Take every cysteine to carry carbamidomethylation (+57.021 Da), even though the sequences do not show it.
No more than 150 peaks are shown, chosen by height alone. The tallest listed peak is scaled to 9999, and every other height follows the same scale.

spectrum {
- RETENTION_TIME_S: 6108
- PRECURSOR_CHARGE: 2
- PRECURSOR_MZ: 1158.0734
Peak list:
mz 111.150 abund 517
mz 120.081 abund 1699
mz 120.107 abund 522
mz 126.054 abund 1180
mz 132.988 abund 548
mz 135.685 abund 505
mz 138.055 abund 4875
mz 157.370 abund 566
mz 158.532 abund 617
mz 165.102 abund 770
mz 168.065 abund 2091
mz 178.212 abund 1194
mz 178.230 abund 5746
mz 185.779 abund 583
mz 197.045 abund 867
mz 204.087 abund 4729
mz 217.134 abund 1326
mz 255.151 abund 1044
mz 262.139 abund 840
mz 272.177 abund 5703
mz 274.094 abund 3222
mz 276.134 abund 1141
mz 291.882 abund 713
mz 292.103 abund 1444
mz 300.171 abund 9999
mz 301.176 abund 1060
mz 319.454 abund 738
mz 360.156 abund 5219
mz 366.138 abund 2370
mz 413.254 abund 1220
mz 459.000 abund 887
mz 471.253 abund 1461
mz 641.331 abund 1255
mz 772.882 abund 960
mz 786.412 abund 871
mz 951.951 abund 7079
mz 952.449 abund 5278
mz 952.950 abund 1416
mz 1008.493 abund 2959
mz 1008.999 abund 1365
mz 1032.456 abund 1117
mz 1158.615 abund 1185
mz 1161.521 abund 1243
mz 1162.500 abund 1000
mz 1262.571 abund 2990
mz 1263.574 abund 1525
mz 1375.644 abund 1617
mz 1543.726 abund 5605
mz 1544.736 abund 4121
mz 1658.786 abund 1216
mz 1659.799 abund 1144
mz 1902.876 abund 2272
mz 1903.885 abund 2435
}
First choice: WLIPFDPALTEMDTFYLDK, probability 0.99
Mods: none; Calculated mass: 2314.1232 Da; Precursor mass error: +3.9 ppm; Cleavages seen: 10 of 18; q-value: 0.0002; Neutral mass: 2314.132 Da; Stretches of unproven order: W1-L2, P4-F5, P7-A8, M12-D13, T14-L17, D18-K19
Annotated peaks: {"262.139": "y2", "786.412": "y6", "1032.456": "y8", "1161.521": "y9", "1262.571": "y10", "1375.644": "y11", "1543.726": "y13", "1658.786": "y14", "1902.876": "y16", "951.951": "y16++", "1008.493": "y17++", "300.171": "b2", "413.254": "b3", "272.177": "a2", "360.156": "internal PFD", "641.331": "internal PFDPAL", "120.081": "imm F", "301.176": "b2 isotope", "952.449": "y16++ isotope", "952.950": "y16++ 2nd isotope", "1008.999": "y17++ isotope", "1263.574": "y10 isotope", "1544.736": "y13 isotope", "1659.799": "y14 isotope", "1903.885": "y16 isotope"}

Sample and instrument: The sample was digested using trypsin. Fragmentation: HCD; instrument: Orbitrap Fusion Lumos.